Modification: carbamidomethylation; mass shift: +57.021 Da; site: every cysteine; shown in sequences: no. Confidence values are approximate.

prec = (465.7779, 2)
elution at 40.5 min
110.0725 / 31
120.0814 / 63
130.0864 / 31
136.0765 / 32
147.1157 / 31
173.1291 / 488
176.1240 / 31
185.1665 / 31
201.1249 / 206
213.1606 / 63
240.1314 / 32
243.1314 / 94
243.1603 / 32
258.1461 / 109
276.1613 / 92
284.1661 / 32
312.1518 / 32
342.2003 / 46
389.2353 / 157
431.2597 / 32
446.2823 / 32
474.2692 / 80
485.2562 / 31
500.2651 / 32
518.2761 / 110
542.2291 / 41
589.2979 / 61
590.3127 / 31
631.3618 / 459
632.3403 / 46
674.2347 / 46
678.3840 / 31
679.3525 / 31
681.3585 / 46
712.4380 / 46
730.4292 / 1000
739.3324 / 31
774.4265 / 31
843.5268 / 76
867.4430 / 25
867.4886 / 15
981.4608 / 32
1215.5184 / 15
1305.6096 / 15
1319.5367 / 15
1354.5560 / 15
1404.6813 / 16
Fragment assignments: [(147.1157, "y(1)"), (389.2353, "y(3)"), (518.2761, "y(4)"), (631.3618, "y(5)"), (730.4292, "y(6)"), (843.5268, "y(7)"), (201.1249, "b(2)"), (130.0864, "y(1)-NH3"), (258.1461, "y(2)-H2O"), (500.2651, "y(4)-H2O"), (712.4380, "y(6)-H2O"), (173.1291, "a(2)"), (243.1314, "int. LE"), (342.2003, "int. VLE"), (485.2562, "int. LELE")]
Suggested sequence: SLVLELEK
Conf.: firm, 99%
Theoretical neutral mass: 929.5433 Da
Explained intensity: 72%
Cleavages seen: 6 of 7
Observed mass: 929.541 Da
Residues the ladder does not order: L6-E7

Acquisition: In terms of species, the sample is from Cyprinus carpio. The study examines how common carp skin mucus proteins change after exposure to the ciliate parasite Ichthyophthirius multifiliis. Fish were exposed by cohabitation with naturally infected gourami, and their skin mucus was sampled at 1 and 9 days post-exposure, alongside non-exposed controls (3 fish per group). Protein digestion was performed with trypsin. Measurements were performed with TripleTOF 5600 as the instrument.